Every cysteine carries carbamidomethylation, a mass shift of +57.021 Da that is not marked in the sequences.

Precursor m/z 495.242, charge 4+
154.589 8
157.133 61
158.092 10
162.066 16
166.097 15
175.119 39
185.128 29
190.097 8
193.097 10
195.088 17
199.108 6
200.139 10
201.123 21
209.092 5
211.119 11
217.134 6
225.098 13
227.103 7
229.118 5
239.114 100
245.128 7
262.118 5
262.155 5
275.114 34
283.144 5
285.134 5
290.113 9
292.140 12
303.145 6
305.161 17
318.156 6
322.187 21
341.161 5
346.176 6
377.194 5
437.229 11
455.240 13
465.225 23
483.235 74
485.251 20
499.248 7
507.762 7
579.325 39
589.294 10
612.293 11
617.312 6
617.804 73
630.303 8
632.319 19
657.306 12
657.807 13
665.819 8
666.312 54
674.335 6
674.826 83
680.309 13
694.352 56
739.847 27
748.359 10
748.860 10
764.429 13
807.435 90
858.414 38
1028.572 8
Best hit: HTPFFNGYRPQ[Deamidated]FYFR [98%]
Modifications: deamidation on Q11; Theoretical neutral mass: 1976.9322 Da; Share of listed intensity explained: 56%; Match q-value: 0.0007; Neutral mass: 1976.939 Da; Residues the ladder does not order: H1-T2, P3-F4, P10-Q11
Peak assignments:
158.092	y1-17
175.119	y1
199.108	TP internal
211.119	a2
217.134	PF-28 internal
227.103	PQ[Deamidated] internal
239.114	b2
245.128	PF internal
262.118	FN internal
305.161	y2-17
318.156	b3-18
322.187	y2
346.176	TPF internal
377.194	GYR internal
455.240	a4
465.225	b4-18
483.235	b4
485.251	y3
507.762	y7(2+)
589.294	y8(2+)
612.293	b5-18
617.804	y9(2+)
630.303	b5
632.319	y4
666.312	y10-17(2+)
674.826	y10(2+)
739.847	y11-17(2+)
748.359	y11(2+)
748.860	y11(2+) M+1
858.414	y6

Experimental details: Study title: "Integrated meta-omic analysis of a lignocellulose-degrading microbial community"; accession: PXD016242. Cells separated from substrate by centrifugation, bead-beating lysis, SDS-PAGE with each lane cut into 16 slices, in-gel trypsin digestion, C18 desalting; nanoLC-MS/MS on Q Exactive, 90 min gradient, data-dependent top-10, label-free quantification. The protease here was trypsin. Run on Q Exactive, fragmented with HCD.